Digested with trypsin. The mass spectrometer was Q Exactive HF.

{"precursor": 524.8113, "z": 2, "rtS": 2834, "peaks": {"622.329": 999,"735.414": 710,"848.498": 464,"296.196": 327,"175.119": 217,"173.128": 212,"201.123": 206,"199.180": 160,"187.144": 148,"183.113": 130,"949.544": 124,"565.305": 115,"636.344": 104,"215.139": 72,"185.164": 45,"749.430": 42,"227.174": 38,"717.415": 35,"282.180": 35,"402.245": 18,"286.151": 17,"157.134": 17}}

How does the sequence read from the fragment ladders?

For the precursor at m/z 524.8113 in charge state 2+, the neutral mass is 1047.608 Da.

y fragments, read from the C-terminus, starting with one water and one proton (19.018):
y1 175.119: +156.101 = R
y3 402.245: +227.126 = perhaps A + R, or L/I + N, or Q + V (order unknown)
y4 565.305: +163.060 = Y
y5 622.329: +57.024 = G
y6 735.414: +113.085 = L/I
y7 848.498: +113.084 = L/I
y8 949.544: +101.046 = T
Intact peptide (MH+) less the final y ion: 99.07 = V

Together the steps give VTLLGY[227.126 Da]R, with each open stretch written as its mass. Any L could be I.

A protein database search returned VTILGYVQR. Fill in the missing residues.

VQ accounts for the 227.126 gap (calc. 227.127).
Total: 1047.608 Da calculated, 1047.608 Da from the precursor.

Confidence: 99%
Fragment matches:
y(5)	622.329
y(6)	735.414
y(7)	848.498
b(3)-H2O	296.196
y(1)	175.119
a(2)	173.128
b(2)	201.123
int(IL-CO)	199.180
int(TI-CO)	187.144
b(2)-H2O	183.113
y(8)	949.544
y(4)	565.305
int(TI)	215.139
int(IL)	227.174
y(3)	402.245
y(2)-NH3	286.151